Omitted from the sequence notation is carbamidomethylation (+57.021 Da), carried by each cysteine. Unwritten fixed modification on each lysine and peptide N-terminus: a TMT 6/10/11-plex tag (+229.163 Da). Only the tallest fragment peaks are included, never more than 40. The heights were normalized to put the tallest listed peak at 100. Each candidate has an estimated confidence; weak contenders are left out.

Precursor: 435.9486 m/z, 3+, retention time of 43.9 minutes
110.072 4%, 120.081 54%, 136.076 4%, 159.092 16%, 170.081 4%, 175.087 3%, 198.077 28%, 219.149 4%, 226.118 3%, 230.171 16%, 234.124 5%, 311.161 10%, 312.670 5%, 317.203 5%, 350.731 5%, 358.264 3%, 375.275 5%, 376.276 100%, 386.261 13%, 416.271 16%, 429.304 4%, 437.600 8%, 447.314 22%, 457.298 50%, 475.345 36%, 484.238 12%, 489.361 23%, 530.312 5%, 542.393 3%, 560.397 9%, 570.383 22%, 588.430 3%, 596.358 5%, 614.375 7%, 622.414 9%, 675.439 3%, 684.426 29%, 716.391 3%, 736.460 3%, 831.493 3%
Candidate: GVAINFVK, very strong
Elemental formula: C56[13C]8H106N12[15N]2O14
Calculated mass: 1304.8222 Da
Error: +1.4 ppm
Explained intensity: 61%
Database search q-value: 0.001
Taxon: Rattus norvegicus
Order not shown by the fragments: G1-V2
Ions assigned:
120.081: F immonium
230.171: cleaved tag
358.264: a2
376.276: y1
386.261: b2
429.304: a3
457.298: b3
475.345: y2
570.383: b4
622.414: y3
684.426: b5
736.460: y4
831.493: b6

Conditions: The sample derives from Rattus norvegicus. Experimental condition: material: adenohypophysis; multiplexed conditions: negative control and GnRH (gonadorelin) treated. Digested with trypsin. The peptide ions were fragmented by HCD; the mass spectrometer was Q Exactive HF.